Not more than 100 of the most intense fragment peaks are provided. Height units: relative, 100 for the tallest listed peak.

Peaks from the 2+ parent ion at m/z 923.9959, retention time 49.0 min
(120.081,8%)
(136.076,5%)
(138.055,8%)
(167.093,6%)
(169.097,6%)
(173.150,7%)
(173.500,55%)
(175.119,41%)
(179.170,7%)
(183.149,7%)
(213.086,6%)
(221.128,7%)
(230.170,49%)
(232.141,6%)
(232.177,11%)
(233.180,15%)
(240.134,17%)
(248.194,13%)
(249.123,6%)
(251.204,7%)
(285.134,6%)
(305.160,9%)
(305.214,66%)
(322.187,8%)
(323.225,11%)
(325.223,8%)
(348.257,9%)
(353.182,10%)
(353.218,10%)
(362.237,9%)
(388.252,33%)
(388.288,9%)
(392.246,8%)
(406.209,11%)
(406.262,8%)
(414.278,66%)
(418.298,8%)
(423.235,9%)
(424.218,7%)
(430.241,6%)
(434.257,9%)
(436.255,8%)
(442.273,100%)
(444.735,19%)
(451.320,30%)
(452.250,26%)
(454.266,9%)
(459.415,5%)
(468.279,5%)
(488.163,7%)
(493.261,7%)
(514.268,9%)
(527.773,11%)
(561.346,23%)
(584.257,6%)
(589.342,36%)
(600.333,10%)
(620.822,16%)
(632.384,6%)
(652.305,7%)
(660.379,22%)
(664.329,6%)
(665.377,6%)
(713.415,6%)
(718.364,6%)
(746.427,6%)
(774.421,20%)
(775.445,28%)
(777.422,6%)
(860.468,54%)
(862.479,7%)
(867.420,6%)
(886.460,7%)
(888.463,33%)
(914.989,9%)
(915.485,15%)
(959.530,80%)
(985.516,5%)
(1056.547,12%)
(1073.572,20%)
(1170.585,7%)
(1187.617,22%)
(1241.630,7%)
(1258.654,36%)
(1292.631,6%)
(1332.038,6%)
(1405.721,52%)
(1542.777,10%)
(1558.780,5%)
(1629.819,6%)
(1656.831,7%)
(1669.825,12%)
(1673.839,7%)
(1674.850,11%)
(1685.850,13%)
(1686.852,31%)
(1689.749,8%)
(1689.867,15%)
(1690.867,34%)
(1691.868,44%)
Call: (tmtpro)-HFANNPSPAALTFR
Probability: 99%
Modified residues: a TMTpro tag on the N-terminus
Mass error: -2.1 ppm
Bond coverage: 11 of 13
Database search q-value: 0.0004
Precursor neutral mass: 1845.977 Da
Order not shown by the fragments: P8-A9, A10-L11
Peak assignments:
120.081: Imm-F
169.097: PA internal
175.119: y1
221.128: TF-CO internal
240.134: PAA internal
249.123: TF internal
305.160: y2-NH3
305.214: tag ion
322.187: y2
353.182: PSPA internal
353.218: PAAL internal
406.209: y3-NH3
414.278: a1
423.235: y3
424.218: PSPAA internal
442.273: b1
454.266: PAALT internal
527.773: b7-H2O++
561.346: a2
589.342: b2
620.822: b9++
632.384: a3
660.379: b3
746.427: a4
774.421: b4
775.445: y7
860.468: a5
862.479: y8
888.463: b5
914.989: precursor-H2O++
915.485: precursor-NH3++
959.530: y9
985.516: b6
1056.547: y10-NH3
1073.572: y10
1170.585: y11-NH3
1187.617: y11
1241.630: y12-NH3
1258.654: y12
1405.721: y13

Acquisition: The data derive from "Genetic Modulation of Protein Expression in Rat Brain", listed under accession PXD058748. Sampled organism(s): Rattus norvegicus. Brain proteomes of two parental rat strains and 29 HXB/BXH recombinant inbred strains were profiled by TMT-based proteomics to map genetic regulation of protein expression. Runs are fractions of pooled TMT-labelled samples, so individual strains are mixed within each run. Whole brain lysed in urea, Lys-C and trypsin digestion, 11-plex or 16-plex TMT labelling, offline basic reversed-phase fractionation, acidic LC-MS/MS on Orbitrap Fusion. Sample details: material: whole brain. Enzyme used for proteolysis: trypsin. Spectra from Orbitrap Fusion, fragmentation method HCD.